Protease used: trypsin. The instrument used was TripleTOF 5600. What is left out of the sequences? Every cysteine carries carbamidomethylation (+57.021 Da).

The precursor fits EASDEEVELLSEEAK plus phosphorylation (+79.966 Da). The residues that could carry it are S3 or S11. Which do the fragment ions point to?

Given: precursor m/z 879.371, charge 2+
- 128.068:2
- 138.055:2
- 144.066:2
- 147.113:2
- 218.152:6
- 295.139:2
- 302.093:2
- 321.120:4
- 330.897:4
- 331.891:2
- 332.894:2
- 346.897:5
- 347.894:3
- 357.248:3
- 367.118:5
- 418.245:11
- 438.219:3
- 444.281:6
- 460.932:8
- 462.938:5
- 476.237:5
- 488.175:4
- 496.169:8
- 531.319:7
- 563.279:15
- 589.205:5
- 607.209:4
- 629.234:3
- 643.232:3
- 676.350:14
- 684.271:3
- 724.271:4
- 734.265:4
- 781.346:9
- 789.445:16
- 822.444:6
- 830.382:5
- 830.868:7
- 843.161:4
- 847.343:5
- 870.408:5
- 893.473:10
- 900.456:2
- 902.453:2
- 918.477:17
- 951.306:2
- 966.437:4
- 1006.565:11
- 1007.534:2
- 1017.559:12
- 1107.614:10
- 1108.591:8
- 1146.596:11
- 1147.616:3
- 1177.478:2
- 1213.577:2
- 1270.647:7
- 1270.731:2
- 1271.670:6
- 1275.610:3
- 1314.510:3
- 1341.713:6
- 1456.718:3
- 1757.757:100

The modification lies on S3, hence EAS[Phospho]DEEVELLSEEAK. A fit to y6 at 676.350, y7 at 789.445 and y8 at 918.477 is obtained with S3 and not with S11.

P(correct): 99%
Matched peaks:
- y1 +K, 147.113
- y2 +A, 218.152
- y4 +EE, 476.237
- y6 +LS, 676.350
- y7 +L, 789.445
- y8 +E, 918.477
- y9 +V, 1017.559
- y10 +E, 1146.596
- y11 +E, 1275.610
- y8-H2O, 900.456
- b6-H3PO4, 643.232
- b8-H2O, 951.306
- b10-H2O, 1177.478
- parent-H3PO4^2, 830.382